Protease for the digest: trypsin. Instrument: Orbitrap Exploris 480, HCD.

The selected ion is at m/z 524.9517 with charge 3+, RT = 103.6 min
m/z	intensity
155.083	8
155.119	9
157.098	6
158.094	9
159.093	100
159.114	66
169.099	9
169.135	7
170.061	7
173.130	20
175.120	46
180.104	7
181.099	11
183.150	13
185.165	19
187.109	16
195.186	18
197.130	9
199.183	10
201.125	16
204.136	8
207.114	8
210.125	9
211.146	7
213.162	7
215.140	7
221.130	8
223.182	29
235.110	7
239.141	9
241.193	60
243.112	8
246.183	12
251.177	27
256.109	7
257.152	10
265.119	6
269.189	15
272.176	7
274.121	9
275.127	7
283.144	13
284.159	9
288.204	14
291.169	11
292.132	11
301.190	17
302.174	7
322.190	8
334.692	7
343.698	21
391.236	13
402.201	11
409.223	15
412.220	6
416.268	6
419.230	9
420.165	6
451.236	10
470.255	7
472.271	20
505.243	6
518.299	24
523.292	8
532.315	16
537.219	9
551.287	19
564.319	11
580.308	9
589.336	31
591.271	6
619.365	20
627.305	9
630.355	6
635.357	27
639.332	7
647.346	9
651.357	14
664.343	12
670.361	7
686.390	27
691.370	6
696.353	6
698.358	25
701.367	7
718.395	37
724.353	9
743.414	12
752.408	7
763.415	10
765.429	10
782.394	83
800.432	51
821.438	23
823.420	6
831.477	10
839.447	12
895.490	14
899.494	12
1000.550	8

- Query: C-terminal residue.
  It is arginine (R).

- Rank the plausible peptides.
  {"SVWSLTVGGPATELR": "firm, 99%"}

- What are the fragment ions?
  158.094: y1-17, 159.093: W immonium, 159.114: a2, 169.099: b2-18, 175.120: y1, 187.109: b2, 283.144: int(GGPA), 288.204: y2, 302.174: int(SLT), 334.692: y6-18^2+, 343.698: y6^2+, 518.299: y4, 589.336: y5, 686.390: y6, 743.414: y7, 800.432: y8, 899.494: y9, 1000.550: y10